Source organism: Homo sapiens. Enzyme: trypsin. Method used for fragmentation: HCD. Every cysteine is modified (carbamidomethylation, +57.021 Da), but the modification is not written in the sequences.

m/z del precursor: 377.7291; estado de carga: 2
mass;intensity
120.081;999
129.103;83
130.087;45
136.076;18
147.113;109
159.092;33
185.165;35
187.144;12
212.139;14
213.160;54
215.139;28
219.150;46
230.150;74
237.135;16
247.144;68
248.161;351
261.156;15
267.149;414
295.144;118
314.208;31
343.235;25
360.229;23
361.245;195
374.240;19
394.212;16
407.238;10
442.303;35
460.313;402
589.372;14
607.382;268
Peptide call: FFVLTK
Confidence in the match: confident, 99%
Mods: none
Elemental formula: C39H59N7O8
Calculated monoisotopic mass: 753.4425 Da
Error: +1.5 ppm
Explained intensity: 96%
Identified fragments: y1 = 147.113, y2 = 248.161, y3 = 361.245, y4 = 460.313, y5 = 607.382, b2 = 295.144, b3 = 394.212, y1-H2O = 129.103, y1-NH3 = 130.087, y2-H2O = 230.150, y3-H2O = 343.235, y4-H2O = 442.303, y5-H2O = 589.372, a2 = 267.149, int. VL-CO = 185.165, int. LT-CO = 187.144, int. VL = 213.160, int. LT = 215.139, int. FV-CO = 219.150, int. FV = 247.144, int. VLT = 314.208, int. FVL = 360.229, immonium F = 120.081